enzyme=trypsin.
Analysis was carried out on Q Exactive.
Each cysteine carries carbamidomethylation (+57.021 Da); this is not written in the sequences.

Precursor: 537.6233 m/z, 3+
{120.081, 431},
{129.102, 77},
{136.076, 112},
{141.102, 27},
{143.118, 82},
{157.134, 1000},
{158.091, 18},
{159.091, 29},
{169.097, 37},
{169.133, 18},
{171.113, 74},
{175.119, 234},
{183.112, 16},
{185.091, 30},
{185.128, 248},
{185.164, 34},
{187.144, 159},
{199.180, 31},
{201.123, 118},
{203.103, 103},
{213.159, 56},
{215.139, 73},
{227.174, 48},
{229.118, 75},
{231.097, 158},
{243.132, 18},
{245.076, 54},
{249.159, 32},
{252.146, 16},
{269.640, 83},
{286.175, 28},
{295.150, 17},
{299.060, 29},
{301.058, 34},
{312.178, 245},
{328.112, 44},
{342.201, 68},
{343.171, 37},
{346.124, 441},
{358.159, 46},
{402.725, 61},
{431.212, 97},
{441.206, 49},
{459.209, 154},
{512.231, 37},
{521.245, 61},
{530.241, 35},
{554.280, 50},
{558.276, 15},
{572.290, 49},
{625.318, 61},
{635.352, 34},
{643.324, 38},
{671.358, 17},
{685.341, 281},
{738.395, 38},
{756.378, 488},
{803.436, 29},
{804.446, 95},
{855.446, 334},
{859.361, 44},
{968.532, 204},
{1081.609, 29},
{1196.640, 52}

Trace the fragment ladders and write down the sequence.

The precursor's neutral mass is 1609.848 Da, given m/z 537.6233 and charge 3+.

In the y series, reading runs from the C-terminus and begins at water plus a proton (19.018):
y1 175.119: +156.101 = R
y2 312.178: +137.059 = H
y 685.341: +373.163 = a stretch that the mass alone does not identify
y 756.378: +71.037 = A
y 855.446: +99.068 = V
y 968.532: +113.086 = L/I
y 1081.609: +113.077 = L/I
y 1196.640: +115.031 = D
Last y ion to MH+: 414.22 = a stretch that the mass alone does not identify

We read the b series from the N-terminus, starting from a proton (1.007):
b2 185.128: +184.121 = a gap that may be A + L/I (this step gives no order)
b3 286.175: +101.047 = T
b5 530.241: +244.066 = a gap that may be D + E (this step gives no order)
b6 643.324: +113.083 = L/I

The complement of y 1196.640 lies 129.05 from b 286.175: E

Together the steps give {184.121}TEDLLVA{373.163}HR, with each open stretch written as its mass. L = Leu or Ile.

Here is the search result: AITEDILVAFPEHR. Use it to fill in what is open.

184.121 Da is AI, whose residues add up to 184.121.
373.163 Da is FPE, whose residues add up to 373.164.
The whole peptide comes to 1609.846 Da, against 1609.848 measured.

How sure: almost certain
Peak annotations: 175.119 y1; 312.178 y2; 269.640 y4++; 685.341 y5; 343.171 y5++; 756.378 y6; 855.446 y7; 968.532 y8; 1081.609 y9; 1196.640 y10; 185.128 b2; 286.175 b3; 530.241 b5; 643.324 b6; 158.091 y1-NH3; 295.150 y2-NH3; 521.245 y4-NH3; 512.231 b5-H2O; 625.318 b6-H2O; 738.395 b7-H2O; 157.134 a2; 143.118 internal-VA-CO; 171.113 internal-VA; 185.164 internal-LV-CO; 187.144 internal-IT-CO; 199.180 internal-IL-CO; 201.123 internal-DI-CO; 203.103 internal-TE-CO; 213.159 internal-LV; 215.139 internal-IT; 227.174 internal-IL; 229.118 internal-DI; 231.097 internal-TE; 245.076 internal-ED; 328.112 internal-TED-H2O; 342.201 internal-DIL; 346.124 internal-TED; 358.159 internal-EDI; 459.209 internal-ITED; 120.081 immonium F